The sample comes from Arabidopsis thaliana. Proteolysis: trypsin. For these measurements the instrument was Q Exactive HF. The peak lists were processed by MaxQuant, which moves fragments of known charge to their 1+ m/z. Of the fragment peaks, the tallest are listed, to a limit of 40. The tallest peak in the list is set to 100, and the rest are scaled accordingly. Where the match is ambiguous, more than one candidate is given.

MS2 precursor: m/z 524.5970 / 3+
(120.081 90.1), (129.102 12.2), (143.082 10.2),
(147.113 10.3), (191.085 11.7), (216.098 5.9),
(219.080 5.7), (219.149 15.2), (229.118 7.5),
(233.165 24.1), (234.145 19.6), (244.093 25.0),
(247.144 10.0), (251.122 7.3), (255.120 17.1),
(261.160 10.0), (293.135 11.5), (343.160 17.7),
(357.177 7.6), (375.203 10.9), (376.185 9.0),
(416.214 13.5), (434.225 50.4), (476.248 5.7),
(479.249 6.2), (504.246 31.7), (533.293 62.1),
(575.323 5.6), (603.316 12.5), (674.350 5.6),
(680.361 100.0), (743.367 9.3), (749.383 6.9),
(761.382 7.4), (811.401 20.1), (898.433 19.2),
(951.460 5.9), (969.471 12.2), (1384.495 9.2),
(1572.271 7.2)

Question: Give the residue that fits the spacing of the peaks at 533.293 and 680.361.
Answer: The step is 147.068; phenylalanine (F) has residue mass 147.068 and matches it.

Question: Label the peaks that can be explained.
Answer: 120.081 -> imm(F), 129.102 -> y1-H2O, 147.113 -> y1, 191.085 -> int. SM-CO, 216.098 -> int. NE-CO, 219.080 -> int. SM, 219.149 -> int. FV-CO, 229.118 -> int. EV, 233.165 -> a2, 234.145 -> y2, 244.093 -> int. NE, 247.144 -> int. FV, 261.160 -> b2, 343.160 -> int. NEV, 357.177 -> int. LNE, 375.203 -> b3, 376.185 -> int. FVE, 416.214 -> y4-H2O, 434.225 -> y4, 476.248 -> a4, 504.246 -> b4, 533.293 -> y5, 575.323 -> a5, 603.316 -> b5, 674.350 -> b6, 680.361 -> y6, 743.367 -> b7-H2O, 761.382 -> b7, 811.401 -> y7, 898.433 -> y8, 951.460 -> y9-H2O, 969.471 -> y9

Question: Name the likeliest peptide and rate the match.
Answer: FLNEVASMFVEASK, probability 0.99